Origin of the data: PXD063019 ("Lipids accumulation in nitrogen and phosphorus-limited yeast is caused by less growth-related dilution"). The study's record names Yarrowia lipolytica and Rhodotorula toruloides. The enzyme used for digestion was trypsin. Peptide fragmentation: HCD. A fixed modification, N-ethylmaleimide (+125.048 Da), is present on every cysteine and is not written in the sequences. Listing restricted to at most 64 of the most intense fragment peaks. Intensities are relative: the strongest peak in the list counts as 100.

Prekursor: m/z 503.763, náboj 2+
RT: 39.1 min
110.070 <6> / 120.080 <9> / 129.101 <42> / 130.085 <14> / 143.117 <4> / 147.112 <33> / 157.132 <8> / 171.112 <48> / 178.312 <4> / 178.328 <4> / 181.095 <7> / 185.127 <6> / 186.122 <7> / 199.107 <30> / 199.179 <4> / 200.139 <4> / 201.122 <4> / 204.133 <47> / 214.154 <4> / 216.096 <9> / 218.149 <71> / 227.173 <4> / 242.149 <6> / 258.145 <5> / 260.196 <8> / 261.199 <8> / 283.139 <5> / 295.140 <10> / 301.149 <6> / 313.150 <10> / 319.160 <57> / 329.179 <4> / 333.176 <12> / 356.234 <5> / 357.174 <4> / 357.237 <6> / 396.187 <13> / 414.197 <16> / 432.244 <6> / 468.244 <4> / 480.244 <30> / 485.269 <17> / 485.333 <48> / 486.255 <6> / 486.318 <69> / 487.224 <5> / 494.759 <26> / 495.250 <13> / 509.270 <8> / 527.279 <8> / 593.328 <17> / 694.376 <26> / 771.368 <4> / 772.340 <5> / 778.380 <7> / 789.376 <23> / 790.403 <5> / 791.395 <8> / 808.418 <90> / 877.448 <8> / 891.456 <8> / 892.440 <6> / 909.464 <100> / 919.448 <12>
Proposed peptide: PTNTIFDAK
Certainty: very high
Formula: C45H71N11O15; Calculated monoisotopic mass: 1005.5131 Da; Explained intensity: 64%; Bonds covered: 8 of 8; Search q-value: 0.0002; Peptide ends: one end was not made by the enzyme; Residues the ladder does not order: none
Fragment ions:
* 147.112 = y1
* 218.149 = y2
* 333.176 = y3
* 480.244 = y4
* 593.328 = y5
* 694.376 = y6
* 808.418 = y7
* 909.464 = y8
* 199.107 = b2
* 313.150 = b3
* 414.197 = b4
* 527.279 = b5
* 789.376 = b7
* 129.101 = y1-H2O
* 130.085 = y1-NH3
* 200.139 = y2-H2O
* 201.122 = y2-NH3
* 790.403 = y7-H2O
* 791.395 = y7-NH3
* 891.456 = y8-H2O
* 892.440 = y8-NH3
* 181.095 = b2-H2O
* 295.140 = b3-H2O
* 396.187 = b4-H2O
* 509.270 = b5-H2O
* 771.368 = b7-H2O
* 171.112 = a2
* 494.759 = parent-H2O^2
* 495.250 = parent-NH3^2
* 216.096 = TN internal
* 329.179 = NTI internal
* 120.080 = imm(F)